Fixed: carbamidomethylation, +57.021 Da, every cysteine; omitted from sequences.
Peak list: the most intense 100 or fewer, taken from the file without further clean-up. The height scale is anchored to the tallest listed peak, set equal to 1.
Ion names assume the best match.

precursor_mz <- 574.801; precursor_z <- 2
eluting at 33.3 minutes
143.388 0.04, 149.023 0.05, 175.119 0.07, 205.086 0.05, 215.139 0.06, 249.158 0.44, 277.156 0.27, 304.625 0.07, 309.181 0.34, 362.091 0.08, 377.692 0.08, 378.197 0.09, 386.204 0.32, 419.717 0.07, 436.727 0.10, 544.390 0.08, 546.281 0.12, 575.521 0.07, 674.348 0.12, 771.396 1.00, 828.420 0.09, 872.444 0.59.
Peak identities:
ion	m/z
y1	175.119
LT internal	215.139
a2	249.158
b2	277.156
y6-NH3^2	377.692
b3	378.197
y6^2	386.204
y7^2	436.727
y4	546.281
y5	674.348
y6	771.396
b7-NH3	828.420
y7	872.444
Potential peptides:
  YLTPQEIER | 99%
Modifications: none
Elemental formula: C51H81N13O17
Explained intensity: 80%
Bonds covered: 5 of 8
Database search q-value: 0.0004

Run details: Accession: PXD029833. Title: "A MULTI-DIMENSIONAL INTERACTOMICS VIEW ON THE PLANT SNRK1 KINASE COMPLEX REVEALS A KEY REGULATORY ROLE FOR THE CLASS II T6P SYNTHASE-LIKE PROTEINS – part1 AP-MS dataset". The analysed material came from Arabidopsis thaliana. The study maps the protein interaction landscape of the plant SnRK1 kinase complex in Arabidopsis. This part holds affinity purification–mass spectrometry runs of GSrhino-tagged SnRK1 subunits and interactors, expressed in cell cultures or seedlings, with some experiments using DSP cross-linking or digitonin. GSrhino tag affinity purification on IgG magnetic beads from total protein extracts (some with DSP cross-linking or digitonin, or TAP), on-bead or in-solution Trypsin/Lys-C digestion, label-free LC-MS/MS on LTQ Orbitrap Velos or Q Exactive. Cleaved with trypsin.